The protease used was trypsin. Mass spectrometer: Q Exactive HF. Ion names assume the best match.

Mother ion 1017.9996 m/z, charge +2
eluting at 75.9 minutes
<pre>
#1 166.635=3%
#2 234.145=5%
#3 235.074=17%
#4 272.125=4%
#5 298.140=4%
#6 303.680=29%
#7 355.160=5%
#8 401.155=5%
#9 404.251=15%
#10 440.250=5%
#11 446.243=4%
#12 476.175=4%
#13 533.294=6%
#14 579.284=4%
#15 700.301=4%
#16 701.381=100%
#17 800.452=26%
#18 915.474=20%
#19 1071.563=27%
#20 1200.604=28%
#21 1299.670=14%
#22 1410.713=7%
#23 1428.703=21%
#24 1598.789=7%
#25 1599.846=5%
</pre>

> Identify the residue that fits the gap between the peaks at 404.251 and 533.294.
The interval measures 129.043 and matches glutamate (E), residue mass 129.043.

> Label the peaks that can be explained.
y7 701.381
y12 1200.604
y11 1071.563
y8 800.452
y14 1428.703
y9 915.474
b2 235.074
y4 404.251
y13 1299.670
y14-H2O 1410.713
y5 533.294
int PAEG 355.160
y2 234.145
int PAE 298.140
b3-CH4SO 272.125
b5-H2O 476.175

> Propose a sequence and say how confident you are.
M(ox)STTGIEVEGVDVPAEGLSK
Probability correct: 99%